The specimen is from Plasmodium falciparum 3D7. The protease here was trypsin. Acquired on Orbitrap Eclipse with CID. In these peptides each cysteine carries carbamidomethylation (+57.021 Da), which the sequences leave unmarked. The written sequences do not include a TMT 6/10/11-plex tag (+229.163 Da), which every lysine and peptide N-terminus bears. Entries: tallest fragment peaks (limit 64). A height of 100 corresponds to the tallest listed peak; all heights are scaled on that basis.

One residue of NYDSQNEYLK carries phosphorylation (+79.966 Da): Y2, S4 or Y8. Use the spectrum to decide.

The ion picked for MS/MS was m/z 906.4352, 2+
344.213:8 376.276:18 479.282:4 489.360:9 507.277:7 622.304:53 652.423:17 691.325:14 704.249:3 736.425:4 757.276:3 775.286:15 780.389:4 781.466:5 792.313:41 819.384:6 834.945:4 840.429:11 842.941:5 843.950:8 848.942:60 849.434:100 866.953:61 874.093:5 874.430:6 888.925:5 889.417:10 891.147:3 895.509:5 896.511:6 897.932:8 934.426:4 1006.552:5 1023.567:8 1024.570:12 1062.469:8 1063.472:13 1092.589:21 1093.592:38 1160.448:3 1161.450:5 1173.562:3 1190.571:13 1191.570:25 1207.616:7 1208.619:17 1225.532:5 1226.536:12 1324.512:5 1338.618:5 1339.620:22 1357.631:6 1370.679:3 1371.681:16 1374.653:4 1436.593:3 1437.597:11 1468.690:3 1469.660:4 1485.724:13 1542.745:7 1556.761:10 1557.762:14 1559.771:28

S4 is the site: NYDS[Phospho]QNEYLK. The observation of b2 at 507.277, b3 at 622.304 and y7 at 1190.571 is consistent with S4 and inconsistent with Y2. Supporting ion data: y3 at 652.423, y5 at 895.509 and y6 at 1023.567. Fit: S4, not Y8.

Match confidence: 99%
Identified fragments:
376.276: y1
489.360: y2
652.423: y3
781.466: y4
895.509: y5
1023.567: y6
1190.571: y7
344.213: b1
507.277: b2
622.304: b3
1160.448: b7
1436.593: b9
1092.589: y7-H3PO4
1207.616: y8-H3PO4
1370.679: y9-H3PO4
691.325: b4-H3PO4
819.384: b5-H3PO4
1062.469: b7-H3PO4
1225.532: b8-H3PO4
1338.618: b9-H3PO4
479.282: a2
896.511: y5 iso1
1161.450: b7 iso1